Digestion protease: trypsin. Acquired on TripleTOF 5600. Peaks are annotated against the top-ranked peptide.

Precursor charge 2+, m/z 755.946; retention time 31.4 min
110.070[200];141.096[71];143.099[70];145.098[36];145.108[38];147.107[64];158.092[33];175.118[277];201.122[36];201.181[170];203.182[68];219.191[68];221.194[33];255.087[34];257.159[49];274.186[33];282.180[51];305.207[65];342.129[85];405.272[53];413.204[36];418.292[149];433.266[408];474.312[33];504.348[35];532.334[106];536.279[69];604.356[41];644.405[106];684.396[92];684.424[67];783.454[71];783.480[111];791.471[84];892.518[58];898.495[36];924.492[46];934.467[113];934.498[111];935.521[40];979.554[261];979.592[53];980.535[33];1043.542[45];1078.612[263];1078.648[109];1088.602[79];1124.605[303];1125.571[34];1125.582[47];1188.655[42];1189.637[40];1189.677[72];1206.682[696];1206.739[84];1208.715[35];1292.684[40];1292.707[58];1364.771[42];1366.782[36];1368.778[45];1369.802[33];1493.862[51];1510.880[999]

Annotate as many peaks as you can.
175.118: y1 +R, 274.186: y2 +V, 644.405: y6, 791.471: y7 +F, 892.518: y8 +T, 979.554: y9 +S, 1078.612: y10 +V, 433.266: b1 +[iTRAQ8plex]-Q, 532.334: b2 +V, 924.492: b6, 1124.605: b8 +LS, 158.092: y1-NH3, 257.159: y2-NH3, 405.272: a1, 504.348: a2, 1510.880: parent

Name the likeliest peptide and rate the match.
[iTRAQ8plex]-QVSTFGLSLVR (confident, 99%)